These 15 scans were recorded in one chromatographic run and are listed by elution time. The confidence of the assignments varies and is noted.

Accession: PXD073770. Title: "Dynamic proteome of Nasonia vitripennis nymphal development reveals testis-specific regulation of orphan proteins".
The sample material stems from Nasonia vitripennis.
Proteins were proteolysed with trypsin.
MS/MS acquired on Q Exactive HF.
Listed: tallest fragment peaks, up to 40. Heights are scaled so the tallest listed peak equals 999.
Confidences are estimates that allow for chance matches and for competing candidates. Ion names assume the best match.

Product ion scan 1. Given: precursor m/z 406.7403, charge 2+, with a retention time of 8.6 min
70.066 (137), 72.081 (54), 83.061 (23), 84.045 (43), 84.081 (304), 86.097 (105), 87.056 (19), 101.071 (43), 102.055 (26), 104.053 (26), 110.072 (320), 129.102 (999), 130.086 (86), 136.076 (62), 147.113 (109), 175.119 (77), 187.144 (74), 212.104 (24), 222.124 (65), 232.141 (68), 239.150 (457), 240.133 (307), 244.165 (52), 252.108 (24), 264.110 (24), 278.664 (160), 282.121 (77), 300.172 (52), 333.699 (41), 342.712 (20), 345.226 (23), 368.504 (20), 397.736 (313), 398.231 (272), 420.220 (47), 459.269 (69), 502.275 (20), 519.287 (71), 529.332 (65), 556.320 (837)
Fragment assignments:
70.066  imm P
84.045  imm Q-NH3
84.081  imm K-NH3
86.097  imm L/I
87.056  imm N
101.071  a_1
175.119  y_1
212.104  internal PN
232.141  y_2
239.150  b_2-H2O
240.133  b_2-NH3
278.664  y_5²⁺
342.712  y_6²⁺
345.226  y_3
397.736  precursor-H2O²⁺
398.231  precursor-NH3²⁺
459.269  y_4
556.320  y_5
Best match: QKPNLGR
Probability: 0.99
Alternative assignments: -
Calculated monoisotopic mass: 811.4664 Da | Protein match: ATP-binding cassette sub-family E member 1 (100124231, A0A7M7H9Z0) | Precursor neutral mass: 811.466 Da

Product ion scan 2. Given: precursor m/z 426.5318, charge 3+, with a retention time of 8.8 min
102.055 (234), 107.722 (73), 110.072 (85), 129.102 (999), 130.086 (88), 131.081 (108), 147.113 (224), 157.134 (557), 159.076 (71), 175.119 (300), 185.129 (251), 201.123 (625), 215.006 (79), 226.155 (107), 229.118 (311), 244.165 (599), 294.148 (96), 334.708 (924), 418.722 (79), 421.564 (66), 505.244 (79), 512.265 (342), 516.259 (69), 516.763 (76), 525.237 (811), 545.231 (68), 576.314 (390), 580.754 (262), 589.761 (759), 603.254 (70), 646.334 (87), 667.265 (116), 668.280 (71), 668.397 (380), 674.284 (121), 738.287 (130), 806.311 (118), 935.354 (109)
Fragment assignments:
102.055  imm E
129.102  y_1-H2O
130.086  y_1-NH3
147.113  y_1
201.123  a_2
226.155  y_2-H2O
229.118  b_2
244.165  y_2
505.244  y_4
525.237  y_9²⁺
580.754  y_10-H2O²⁺
589.761  y_10²⁺
Best match: VEASDRDC[Carbamidomethyl]TPK
Probability: 0.99
Alternative assignments: -
Calculated monoisotopic mass: 1276.5718 Da | Protein match: Cadherin domain-containing protein (100118623, A0A7M7IVW8) | Precursor neutral mass: 1276.574 Da

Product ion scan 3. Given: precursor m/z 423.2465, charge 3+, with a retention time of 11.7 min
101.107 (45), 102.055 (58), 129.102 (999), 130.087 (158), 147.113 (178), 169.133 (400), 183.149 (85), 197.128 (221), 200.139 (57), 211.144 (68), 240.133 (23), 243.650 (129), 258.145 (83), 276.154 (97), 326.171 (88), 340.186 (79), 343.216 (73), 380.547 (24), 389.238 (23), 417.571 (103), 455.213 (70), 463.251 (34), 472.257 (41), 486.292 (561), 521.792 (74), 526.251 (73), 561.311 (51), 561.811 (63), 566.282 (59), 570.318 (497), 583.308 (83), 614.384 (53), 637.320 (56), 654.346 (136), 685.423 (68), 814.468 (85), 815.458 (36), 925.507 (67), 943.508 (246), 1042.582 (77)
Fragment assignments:
101.107  a_1
102.055  imm E
129.102  y_1-H2O
130.087  y_1-NH3
147.113  y_1
169.133  internal PV-CO
183.149  internal PL-CO
197.128  internal PV
200.139  internal AK
211.144  internal PL
243.650  y_4²⁺
258.145  y_2-H2O
276.154  y_2
326.171  internal PVE
340.186  internal PLE
343.216  y_6²⁺
380.547  y_10³⁺
389.238  y_3
417.571  precursor-NH3³⁺
455.213  internal PVEE
463.251  y_8-H2O²⁺
472.257  y_8²⁺
486.292  y_4
521.792  y_9²⁺
526.251  internal PVEEA
561.311  b_10²⁺
561.811  y_10-NH3²⁺
566.282  b_5-NH3
570.318  y_10²⁺
583.308  b_5
614.384  y_5
637.320  b_6-NH3
654.346  b_6
685.423  y_6
814.468  y_7
925.507  y_8-H2O
943.508  y_8
1042.582  y_9
Best match: KPVEEAKPLEK
Probability: 0.99
Alternative assignments: -
Calculated monoisotopic mass: 1266.7184 Da | Protein match: Uncharacterized protein (A0A7M7IMA8) | Precursor neutral mass: 1266.718 Da

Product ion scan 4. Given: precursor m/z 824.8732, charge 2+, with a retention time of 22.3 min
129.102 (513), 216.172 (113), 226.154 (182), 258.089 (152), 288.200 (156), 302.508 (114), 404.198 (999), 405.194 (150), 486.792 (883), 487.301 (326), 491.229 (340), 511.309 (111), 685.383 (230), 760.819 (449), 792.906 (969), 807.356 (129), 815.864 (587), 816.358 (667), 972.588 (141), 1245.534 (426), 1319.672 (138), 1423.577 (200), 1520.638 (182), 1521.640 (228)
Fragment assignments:
129.102  y_1-H2O
226.154  b_2
258.089  internal PC[Carbamidomethyl]
404.198  y_3
491.229  y_4
760.819  y_13²⁺
815.864  precursor-H2O²⁺
816.358  precursor-NH3²⁺
1245.534  b_11
1423.577  y_12
1520.638  y_13
1521.640  y_13 isotope
Best match: KPEDEDTETLSPC[Carbamidomethyl]K
Probability: 0.90
Alternative assignments: -
Calculated monoisotopic mass: 1647.7298 Da | Protein match: Tetratricopeptide SHNi-TPR domain-containing protein (100121842, A0A7M7GFB5) | Precursor neutral mass: 1647.732 Da

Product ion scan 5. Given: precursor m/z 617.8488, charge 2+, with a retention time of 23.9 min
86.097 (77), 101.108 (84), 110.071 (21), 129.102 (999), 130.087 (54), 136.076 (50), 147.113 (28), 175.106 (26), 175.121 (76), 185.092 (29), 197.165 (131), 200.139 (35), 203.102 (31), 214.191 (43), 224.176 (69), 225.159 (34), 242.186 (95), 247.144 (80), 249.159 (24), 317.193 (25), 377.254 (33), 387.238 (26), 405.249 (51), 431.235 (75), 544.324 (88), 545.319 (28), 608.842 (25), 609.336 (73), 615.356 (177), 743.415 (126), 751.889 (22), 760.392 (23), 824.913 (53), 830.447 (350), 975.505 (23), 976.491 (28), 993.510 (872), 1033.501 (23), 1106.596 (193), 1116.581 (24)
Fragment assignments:
86.097  imm L/I
101.108  a_1
136.076  imm Y
175.121  y_1
214.191  a_2
224.176  b_2-H2O
225.159  b_2-NH3
242.186  b_2
317.193  y_3
377.254  a_3
387.238  b_3-H2O
405.249  b_3
431.235  y_4
544.324  y_5
608.842  precursor-H2O²⁺
609.336  precursor-NH3²⁺
615.356  y_6
743.415  y_7
830.447  y_8
975.505  y_9-H2O
976.491  y_9-NH3
993.510  y_9
1106.596  y_10
Best match: KIYSQAINAAR
Probability: 0.99
Alternative assignments: -
Calculated monoisotopic mass: 1233.6830 Da | Protein match: Apolipophorins (100120378, A0A7M7G5E8) | Precursor neutral mass: 1233.683 Da

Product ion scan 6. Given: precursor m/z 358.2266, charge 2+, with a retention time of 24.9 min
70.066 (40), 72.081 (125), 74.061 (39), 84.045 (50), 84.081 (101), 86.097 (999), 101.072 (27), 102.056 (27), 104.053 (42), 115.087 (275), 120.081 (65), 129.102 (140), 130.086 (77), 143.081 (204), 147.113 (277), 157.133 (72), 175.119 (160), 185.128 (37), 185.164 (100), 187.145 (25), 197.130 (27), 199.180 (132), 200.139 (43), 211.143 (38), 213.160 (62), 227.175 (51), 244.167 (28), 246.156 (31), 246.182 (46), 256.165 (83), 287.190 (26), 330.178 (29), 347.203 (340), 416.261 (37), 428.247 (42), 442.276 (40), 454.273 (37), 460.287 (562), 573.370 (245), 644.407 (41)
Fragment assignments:
74.061  imm T
86.097  imm L/I
115.087  a_2
143.081  b_2
157.133  internal AI-CO
175.119  y_1
185.128  internal AI
199.180  internal IL-CO
227.175  internal IL
246.156  y_2
256.165  b_3
287.190  y_5²⁺
330.178  y_3-NH3
347.203  y_3
442.276  y_4-H2O
460.287  y_4
573.370  y_5
644.407  y_6
Best match: AAILTAR
Probability: 0.99
Alternative assignments: -
Calculated monoisotopic mass: 714.4388 Da | Protein match: Large ribosomal subunit protein uL4 C-terminal domain-containing protein (100114585, A0A7M7G9F4) | Precursor neutral mass: 714.439 Da

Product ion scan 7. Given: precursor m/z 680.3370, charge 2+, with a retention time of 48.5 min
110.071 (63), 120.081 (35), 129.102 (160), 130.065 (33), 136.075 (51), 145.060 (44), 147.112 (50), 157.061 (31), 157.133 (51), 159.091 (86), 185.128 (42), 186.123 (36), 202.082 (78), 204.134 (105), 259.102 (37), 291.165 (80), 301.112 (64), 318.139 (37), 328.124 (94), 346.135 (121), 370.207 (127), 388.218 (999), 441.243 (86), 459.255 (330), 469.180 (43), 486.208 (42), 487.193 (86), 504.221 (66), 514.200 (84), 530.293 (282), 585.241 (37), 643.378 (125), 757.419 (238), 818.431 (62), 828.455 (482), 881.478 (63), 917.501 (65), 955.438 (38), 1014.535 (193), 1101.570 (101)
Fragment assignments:
129.102  y_1-H2O
145.060  b_2
147.112  y_1
157.133  internal LA-CO
159.091  imm W
185.128  internal LA
186.123  y_2-H2O
202.082  internal SN
204.134  y_2
259.102  b_3
291.165  y_3
318.139  a_4
328.124  b_4-H2O
346.135  b_4
370.207  y_4-H2O
388.218  y_4
441.243  y_5-H2O
459.255  y_5
514.200  b_5-H2O
530.293  y_6
585.241  b_6-H2O
643.378  y_7
757.419  y_8
828.455  y_9
1014.535  y_10
1101.570  y_11
Best match: GSNSWANLAAPSGK
Probability: 0.99
Alternative assignments: -
Calculated monoisotopic mass: 1358.6579 Da | Protein match: Cytoplasmic aconitate hydratase (A0A7M7TAC9) | Precursor neutral mass: 1358.659 Da

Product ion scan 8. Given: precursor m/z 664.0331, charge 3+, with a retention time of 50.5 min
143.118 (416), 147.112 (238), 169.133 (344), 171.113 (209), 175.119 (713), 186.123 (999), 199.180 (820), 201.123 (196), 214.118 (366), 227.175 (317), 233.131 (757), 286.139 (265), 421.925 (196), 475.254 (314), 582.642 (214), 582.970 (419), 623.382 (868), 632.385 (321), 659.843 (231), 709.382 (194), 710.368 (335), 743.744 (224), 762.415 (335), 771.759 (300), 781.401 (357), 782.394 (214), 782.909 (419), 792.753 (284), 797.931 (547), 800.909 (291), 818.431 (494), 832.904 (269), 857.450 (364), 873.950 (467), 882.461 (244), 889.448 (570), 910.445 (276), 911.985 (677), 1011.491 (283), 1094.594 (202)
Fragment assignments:
147.112  y_1
199.180  a_2
227.175  b_2
475.254  y_4
659.843  y_12²⁺
709.382  y_13²⁺
782.909  y_14²⁺
818.431  y_15²⁺
873.950  y_16-NH3²⁺
882.461  y_16²⁺
1094.594  y_10
Best match: LLQAFVSHGAHQIIAQEK
Probability: 0.90
Alternative assignments: -
Calculated monoisotopic mass: 1989.0796 Da | Protein match: Exportin-2 (100123062, A0A7M7G7W3) | Precursor neutral mass: 1989.077 Da

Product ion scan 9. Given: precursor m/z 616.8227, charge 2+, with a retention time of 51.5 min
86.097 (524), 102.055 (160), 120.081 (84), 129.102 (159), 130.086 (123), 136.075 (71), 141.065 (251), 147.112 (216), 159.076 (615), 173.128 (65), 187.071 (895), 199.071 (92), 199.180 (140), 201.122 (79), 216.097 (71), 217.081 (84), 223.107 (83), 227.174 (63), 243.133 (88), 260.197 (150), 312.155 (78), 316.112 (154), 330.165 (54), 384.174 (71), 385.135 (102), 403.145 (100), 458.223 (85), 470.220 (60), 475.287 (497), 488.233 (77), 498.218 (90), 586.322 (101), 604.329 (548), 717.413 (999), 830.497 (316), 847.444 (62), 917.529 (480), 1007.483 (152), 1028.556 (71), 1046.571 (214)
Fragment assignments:
86.097  imm L/I
102.055  imm E
129.102  y_1-H2O
130.086  y_1-NH3
147.112  y_1
159.076  a_2
173.128  internal SL-CO
187.071  b_2
199.071  internal ES-H2O
199.180  internal LL-CO
201.122  internal SL
216.097  internal SQ
217.081  internal ES
227.174  internal LL
243.133  internal LE
260.197  y_2
312.155  internal ESL-H2O
316.112  b_3
330.165  internal ESL
385.135  b_4-H2O
403.145  b_4
458.223  internal LESQ
475.287  y_4
498.218  b_5-H2O
586.322  y_5-H2O
604.329  y_5
717.413  y_6
830.497  y_7
917.529  y_8
1028.556  y_9-H2O
1046.571  y_9
Best match: GEESLLESQIK
Probability: 0.99
Alternative assignments: -
Calculated monoisotopic mass: 1231.6296 Da | Protein match: T-complex protein 1 subunit theta (100116313, A0A7M7J578) | Precursor neutral mass: 1231.631 Da

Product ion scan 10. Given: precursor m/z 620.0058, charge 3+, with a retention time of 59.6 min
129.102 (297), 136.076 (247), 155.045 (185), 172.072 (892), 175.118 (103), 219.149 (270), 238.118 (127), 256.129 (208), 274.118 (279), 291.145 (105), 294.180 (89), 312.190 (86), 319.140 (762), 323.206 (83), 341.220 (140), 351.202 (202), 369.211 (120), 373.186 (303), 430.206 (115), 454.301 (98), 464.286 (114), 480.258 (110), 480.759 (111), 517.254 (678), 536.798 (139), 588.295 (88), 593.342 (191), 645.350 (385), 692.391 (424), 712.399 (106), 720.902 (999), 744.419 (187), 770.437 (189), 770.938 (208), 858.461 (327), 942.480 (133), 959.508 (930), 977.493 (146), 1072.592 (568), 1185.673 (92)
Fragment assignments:
155.045  b_2-NH3
172.072  b_2
175.118  y_1
238.118  internal GPT-H2O
256.129  internal GPT
291.145  a_3
294.180  internal PTI-H2O
312.190  internal PTI
319.140  b_3
369.211  internal GPTI
480.258  y_8²⁺
480.759  y_8²⁺ isotope
517.254  y_4
536.798  y_9²⁺
593.342  y_10²⁺
645.350  y_5
692.391  y_12²⁺
720.902  y_13²⁺
744.419  y_6
770.437  y_14²⁺
770.938  y_14²⁺ isotope
858.461  y_7
942.480  y_8-NH3
959.508  y_8
1072.592  y_9
1185.673  y_10
Best match: GNFVGPTIITNVKPNMR
Probability: 0.99
Alternative assignments: -
Calculated monoisotopic mass: 1856.9931 Da | Precursor neutral mass: 1856.996 Da

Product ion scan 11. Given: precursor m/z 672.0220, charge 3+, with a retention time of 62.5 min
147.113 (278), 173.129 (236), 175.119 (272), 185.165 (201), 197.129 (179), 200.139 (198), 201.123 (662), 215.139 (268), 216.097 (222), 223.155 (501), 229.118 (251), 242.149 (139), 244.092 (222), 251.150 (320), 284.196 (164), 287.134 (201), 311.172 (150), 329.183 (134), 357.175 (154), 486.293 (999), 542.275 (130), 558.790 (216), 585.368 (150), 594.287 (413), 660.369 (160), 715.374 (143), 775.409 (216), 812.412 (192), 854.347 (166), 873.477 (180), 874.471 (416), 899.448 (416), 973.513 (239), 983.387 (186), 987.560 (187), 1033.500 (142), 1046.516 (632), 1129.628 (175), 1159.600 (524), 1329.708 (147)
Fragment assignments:
147.113  y_1
173.129  a_2
200.139  y_2-H2O
201.123  b_2
242.149  internal AGI
244.092  internal DAG
284.196  internal GII
287.134  internal SQA
311.172  b_3-H2O
329.183  b_3
357.175  internal AVDA
812.412  y_7
899.448  y_8
1046.516  y_9
1159.600  y_10
1329.708  y_12
Best match: ISQAVDAGIIFSTDSKYAK
Probability: 0.90
Alternative assignments: -
Calculated monoisotopic mass: 2013.0419 Da | Protein match: Uncharacterized protein (100118565, A0A7M6UW47) | Precursor neutral mass: 2013.044 Da

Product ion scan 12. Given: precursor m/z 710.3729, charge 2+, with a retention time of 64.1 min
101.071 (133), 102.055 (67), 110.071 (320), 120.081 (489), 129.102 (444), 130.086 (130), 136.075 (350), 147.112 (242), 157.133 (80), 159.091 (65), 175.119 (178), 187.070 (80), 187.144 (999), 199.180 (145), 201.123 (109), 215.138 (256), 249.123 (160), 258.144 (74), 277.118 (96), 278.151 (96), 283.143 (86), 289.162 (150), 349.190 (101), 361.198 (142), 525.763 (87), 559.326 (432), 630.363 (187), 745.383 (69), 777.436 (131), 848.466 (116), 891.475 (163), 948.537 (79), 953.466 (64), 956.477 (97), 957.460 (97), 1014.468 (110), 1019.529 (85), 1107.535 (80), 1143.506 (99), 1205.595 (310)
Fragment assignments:
101.071  imm Q
102.055  imm E
120.081  imm F
129.102  y_1-H2O
130.086  y_1-NH3
147.112  y_1
187.070  internal GE
187.144  a_2
215.138  b_2
278.151  y_2
349.190  y_3
559.326  y_5
630.363  y_6
777.436  y_7
891.475  y_8
1019.529  y_9
1205.595  y_11
Best match: TIGEQNFAPLAMK
Probability: 0.90
Alternative assignments: -
Calculated monoisotopic mass: 1418.7228 Da | Protein match: Importin N-terminal domain-containing protein (100121570, A0A7M7G6M4) | Precursor neutral mass: 1418.731 Da

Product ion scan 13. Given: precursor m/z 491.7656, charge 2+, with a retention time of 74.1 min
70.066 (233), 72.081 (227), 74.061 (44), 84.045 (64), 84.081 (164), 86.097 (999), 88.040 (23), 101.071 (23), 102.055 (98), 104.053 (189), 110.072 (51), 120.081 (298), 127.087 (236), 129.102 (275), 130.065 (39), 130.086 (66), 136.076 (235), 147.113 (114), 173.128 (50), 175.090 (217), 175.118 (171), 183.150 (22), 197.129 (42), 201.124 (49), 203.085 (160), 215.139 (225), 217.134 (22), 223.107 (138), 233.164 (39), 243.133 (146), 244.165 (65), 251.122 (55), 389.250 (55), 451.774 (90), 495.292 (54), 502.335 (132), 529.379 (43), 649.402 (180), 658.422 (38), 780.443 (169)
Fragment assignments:
74.061  imm T
86.097  imm L/I
104.053  imm M
120.081  imm F
175.090  a_2
175.118  y_1
197.129  internal IT-H2O
203.085  b_2
215.139  internal IT
389.250  y_3
502.335  y_4
649.402  y_5
780.443  y_6
Best match: AMMFITLR
Probability: 0.99
Alternative assignments: -
Calculated monoisotopic mass: 981.5140 Da | Protein match: Asparagine--tRNA ligase, cytoplasmic (100117945, A0A7M7Q0Y8) | Precursor neutral mass: 981.517 Da

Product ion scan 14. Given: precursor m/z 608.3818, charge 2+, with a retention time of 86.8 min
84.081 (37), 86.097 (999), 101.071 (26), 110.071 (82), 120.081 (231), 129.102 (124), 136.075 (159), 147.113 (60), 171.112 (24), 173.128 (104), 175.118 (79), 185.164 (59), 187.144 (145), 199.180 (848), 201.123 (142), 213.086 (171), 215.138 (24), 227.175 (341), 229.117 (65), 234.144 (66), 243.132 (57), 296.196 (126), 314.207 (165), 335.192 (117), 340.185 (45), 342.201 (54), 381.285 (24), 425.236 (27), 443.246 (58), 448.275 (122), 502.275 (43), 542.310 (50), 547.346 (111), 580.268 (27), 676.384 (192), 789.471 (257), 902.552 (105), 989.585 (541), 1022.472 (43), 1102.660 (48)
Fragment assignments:
84.081  imm K-NH3
86.097  imm L/I
129.102  y_1-H2O
147.113  y_1
173.128  internal LS-CO
187.144  internal LT-CO
199.180  a_2
201.123  internal LS
215.138  internal LT
227.175  b_2
229.117  internal EV
234.144  y_2
243.132  internal LE
296.196  b_3-H2O
314.207  b_3
335.192  y_3
342.201  internal LEV
443.246  internal SLLE
448.275  y_4
547.346  y_5
676.384  y_6
789.471  y_7
902.552  y_8
989.585  y_9
1102.660  y_10
Best match: LLSLLEVLTSK
Probability: 0.99
Alternative assignments: -
Calculated monoisotopic mass: 1214.7486 Da | Precursor neutral mass: 1214.749 Da

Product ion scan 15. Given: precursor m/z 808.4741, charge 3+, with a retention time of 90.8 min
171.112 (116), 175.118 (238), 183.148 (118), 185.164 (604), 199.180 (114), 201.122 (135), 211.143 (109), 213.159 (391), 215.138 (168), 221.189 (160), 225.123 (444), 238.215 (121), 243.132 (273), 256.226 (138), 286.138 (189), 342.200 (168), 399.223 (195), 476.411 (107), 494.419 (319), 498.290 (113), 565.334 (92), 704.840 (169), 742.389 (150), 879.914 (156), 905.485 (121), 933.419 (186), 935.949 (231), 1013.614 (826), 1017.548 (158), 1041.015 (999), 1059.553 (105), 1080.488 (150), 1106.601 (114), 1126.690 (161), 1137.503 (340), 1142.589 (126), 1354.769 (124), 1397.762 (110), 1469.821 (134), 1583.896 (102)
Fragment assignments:
185.164  a_2
213.159  b_2
286.138  internal VDA
342.200  internal DLL
399.223  internal DAVL
498.290  b_5
1013.614  y_9
1126.690  y_10
1469.821  y_13
Best match: LVVDAVLMLDDLLPLNMIGIKK
Probability: 0.60
Alternative assignments: -
Precursor neutral mass: 2422.400 Da